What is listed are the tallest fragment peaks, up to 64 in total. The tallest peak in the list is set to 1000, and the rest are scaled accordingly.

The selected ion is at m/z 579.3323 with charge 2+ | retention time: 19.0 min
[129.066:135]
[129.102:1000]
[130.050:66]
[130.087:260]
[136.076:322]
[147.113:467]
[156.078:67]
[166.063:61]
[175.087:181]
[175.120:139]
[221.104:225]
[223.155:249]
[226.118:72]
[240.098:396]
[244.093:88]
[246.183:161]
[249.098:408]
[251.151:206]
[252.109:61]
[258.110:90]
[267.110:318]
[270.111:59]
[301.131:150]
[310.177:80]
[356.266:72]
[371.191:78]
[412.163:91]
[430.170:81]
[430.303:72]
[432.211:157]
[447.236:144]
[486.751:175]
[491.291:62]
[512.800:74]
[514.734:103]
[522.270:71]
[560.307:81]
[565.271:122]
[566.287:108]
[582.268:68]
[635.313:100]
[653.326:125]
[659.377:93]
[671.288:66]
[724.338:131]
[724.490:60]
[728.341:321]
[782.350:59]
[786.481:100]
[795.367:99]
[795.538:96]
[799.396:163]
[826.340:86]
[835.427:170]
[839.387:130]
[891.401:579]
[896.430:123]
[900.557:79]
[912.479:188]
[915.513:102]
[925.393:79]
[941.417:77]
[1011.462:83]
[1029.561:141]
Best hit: KNEINEAIVK (0.99)
Mods: none
Calculated monoisotopic mass: 1156.6452 Da
Matched intensity: 27%
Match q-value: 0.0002
Precursor neutral mass: 1156.650 Da
Peak identities: y1-H2O 129.10; y1-NH3 130.09; y1 147.11; b2-NH3 226.12; y2 246.18; y4 430.30; y7 786.48; b7 799.40; b8 912.48; y8 915.51; y9 1029.56
Probably co-isolated: HILSDSADTANYHYK, 3+, precursor 578.94. Ions: b2 251.15; y2 310.18; y3 447.24; b6 653.33; b8 839.39; y7 896.43; y8 1011.46

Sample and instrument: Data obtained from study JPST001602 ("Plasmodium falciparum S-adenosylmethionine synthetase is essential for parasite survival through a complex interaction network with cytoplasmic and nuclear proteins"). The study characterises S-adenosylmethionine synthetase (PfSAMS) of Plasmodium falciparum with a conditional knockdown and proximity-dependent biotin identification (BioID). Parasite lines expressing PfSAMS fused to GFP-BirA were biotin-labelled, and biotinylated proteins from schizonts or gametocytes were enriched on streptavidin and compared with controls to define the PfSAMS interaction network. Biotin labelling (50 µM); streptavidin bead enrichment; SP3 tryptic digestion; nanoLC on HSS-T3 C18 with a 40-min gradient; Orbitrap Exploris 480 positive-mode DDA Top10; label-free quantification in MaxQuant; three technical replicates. Sample details: organism: Plasmodium falciparum; strain: NF54; extract: streptavidin pull-down of biotinylated proteins; method: nanoLC-MS/MS Orbitrap Exploris 480 DDA positive mode. The sample was digested using trypsin. Acquired with HCD fragmentation.